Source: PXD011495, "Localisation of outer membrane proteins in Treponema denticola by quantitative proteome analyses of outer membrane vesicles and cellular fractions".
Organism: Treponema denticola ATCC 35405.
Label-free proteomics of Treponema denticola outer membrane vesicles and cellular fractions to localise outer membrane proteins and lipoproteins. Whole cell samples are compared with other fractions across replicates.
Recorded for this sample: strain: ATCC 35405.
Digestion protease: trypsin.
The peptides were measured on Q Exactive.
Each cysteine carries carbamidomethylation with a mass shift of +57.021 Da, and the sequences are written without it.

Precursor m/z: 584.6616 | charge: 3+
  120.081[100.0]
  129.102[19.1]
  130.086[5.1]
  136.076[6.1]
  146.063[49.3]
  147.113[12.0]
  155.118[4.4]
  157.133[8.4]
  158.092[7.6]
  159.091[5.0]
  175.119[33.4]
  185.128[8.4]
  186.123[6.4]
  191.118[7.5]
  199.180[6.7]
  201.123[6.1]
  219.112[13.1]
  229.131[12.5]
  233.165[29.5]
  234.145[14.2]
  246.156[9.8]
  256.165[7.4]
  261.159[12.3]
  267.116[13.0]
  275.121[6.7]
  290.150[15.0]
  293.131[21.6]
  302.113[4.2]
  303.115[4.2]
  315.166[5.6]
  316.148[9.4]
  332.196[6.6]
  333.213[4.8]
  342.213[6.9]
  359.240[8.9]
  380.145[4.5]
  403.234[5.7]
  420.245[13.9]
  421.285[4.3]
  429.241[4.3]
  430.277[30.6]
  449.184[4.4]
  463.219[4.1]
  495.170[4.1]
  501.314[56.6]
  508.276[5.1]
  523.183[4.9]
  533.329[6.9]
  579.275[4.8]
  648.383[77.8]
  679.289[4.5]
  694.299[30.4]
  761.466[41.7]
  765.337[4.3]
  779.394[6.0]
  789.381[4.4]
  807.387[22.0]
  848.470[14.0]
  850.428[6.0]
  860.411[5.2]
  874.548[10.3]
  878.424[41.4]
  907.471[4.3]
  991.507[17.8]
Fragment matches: 175.119 [y1]; 246.156 [y2]; 359.240 [y3]; 430.277 [y4]; 501.314 [y5]; 648.383 [y6]; 761.466 [y7]; 874.548 [y8]; 315.166 [b3]; 579.275 [b5]; 694.299 [b6]; 807.387 [b7]; 878.424 [b8]; 991.507 [b9]; 158.092 [y1-NH3]; 229.131 [y2-NH3]; 342.213 [y3-NH3]; 789.381 [b7-H2O]; 860.411 [b8-H2O]; 779.394 [a7]; 850.428 [a8]; 157.133 [int(IA-CO)]; 185.128 [int(IA)]; 191.118 [int(FA-CO)]; 219.112 [int(FA)]; 233.165 [int(LF-CO)]; 256.165 [int(AAL)]; 261.159 [int(LF)]; 290.150 [int(FAA)]; 332.196 [int(LFA)]; 380.145 [int(DTY)]; 403.234 [int(LFAA)]; 463.219 [int(YDIA)]; 495.170 [int(DTYD)]; 120.081 [immonium F]; 136.076 [immonium Y]
Assignment: KADTYDIAILFAALAR - 99%
Modified residues: none | Molecular formula: C81H130N20O23 | Calculated mass: 1750.9618 Da | Precursor error: +0.7 ppm | Matched intensity: 72% | Bonds covered: 12 of 15 | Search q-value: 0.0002 | Observed mass: 1750.963 Da | Residues the ladder does not order: K1-D3, T4-Y5